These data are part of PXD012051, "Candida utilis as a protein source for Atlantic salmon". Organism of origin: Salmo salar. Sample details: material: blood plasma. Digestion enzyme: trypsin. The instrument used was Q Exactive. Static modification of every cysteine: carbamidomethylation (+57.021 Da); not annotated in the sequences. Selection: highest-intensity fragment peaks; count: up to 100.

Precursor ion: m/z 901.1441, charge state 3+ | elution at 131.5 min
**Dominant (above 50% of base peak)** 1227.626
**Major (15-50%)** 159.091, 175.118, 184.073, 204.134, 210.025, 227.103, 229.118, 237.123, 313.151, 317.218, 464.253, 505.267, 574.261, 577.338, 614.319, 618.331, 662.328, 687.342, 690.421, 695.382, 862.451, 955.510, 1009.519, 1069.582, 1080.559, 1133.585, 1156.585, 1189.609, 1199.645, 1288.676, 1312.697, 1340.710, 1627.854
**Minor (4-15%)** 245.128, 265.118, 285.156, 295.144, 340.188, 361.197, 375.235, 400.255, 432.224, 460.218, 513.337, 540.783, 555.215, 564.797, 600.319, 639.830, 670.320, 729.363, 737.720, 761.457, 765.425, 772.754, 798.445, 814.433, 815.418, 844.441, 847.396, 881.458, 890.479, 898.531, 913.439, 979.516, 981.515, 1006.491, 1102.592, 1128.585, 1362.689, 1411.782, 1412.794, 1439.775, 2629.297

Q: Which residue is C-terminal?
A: K, that is, lysine.

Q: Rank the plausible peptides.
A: FTVNRPFFFAIVEGNSNAILM[Oxidation]LGK [confident]

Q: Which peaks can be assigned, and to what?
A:
204.134  y2
317.218  y3
400.255  y4-CH4SO
464.253  y4
505.267  b8^2
513.337  y5-CH4SO
577.338  y5
600.319  b5-H2O
614.319  b10^2
618.331  b5
690.421  y6
761.457  y7
844.441  b7-H2O
862.451  b7
898.531  y9-CH4SO
1006.491  b18^2
1009.519  b8
1133.585  y11
1156.585  b9
1227.626  b10
1340.710  b11
1411.782  a12
1412.794  a12 iso1
1439.775  b12

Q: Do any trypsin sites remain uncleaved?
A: Missed sites: 0.

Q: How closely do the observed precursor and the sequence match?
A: Calculated m/z 901.1439 implies an error of +0.3 ppm.

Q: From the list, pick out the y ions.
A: y2, y3, y4, y5, y6, y7 and y11.